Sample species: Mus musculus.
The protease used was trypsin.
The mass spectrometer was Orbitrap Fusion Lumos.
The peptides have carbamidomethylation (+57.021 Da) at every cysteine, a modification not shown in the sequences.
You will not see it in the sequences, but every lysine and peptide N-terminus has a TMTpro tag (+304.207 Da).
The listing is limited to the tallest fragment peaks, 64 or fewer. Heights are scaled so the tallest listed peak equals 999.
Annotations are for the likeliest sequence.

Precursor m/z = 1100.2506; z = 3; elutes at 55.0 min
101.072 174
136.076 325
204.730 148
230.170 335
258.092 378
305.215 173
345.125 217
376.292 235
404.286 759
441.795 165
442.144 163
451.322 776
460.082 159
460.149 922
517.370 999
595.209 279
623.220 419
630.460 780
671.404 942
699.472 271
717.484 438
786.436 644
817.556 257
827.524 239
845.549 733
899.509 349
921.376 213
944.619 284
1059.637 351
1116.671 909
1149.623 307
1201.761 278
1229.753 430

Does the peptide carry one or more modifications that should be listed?
None to report.

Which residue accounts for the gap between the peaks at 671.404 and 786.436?
Observed difference: 115.032. Matching residue: aspartate (D). Residue mass: 115.027.

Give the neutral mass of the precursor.
3297.730 Da; that is (m/z − 1.00728) times 3.

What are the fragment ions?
{"y1+": 451.322, "y3+": 671.404, "y4+": 786.436, "y5+": 899.509, "y7+": 1149.623, "b1+": 404.286, "b2+": 517.370, "b3+": 630.460, "b4+": 717.484, "b5+": 845.549, "b6+": 944.619, "b7+": 1059.637, "b8+": 1116.671, "b9+": 1229.753, "b4-H2O+": 699.472, "b5-H2O+": 827.524, "a1+": 376.292, "a5+": 817.556, "a9+": 1201.761, "int(PC)": 258.092, "int(PCS)": 345.125, "int(PCSD)": 460.149, "int(PCSDY)": 623.220, "immonium Q": 101.072, "immonium Y": 136.076, "tag ion": 305.215}

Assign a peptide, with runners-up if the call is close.
VILSQVDGIPCSDYINASYIDGYK (confidence 99%)

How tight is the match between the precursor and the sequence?
theoretical_mz=1100.2436; error=+6.4 ppm.

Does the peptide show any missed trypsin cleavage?
Missed sites: 0.

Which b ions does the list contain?
b1, b2, b3, b4, b5, b6, b7, b8 and b9.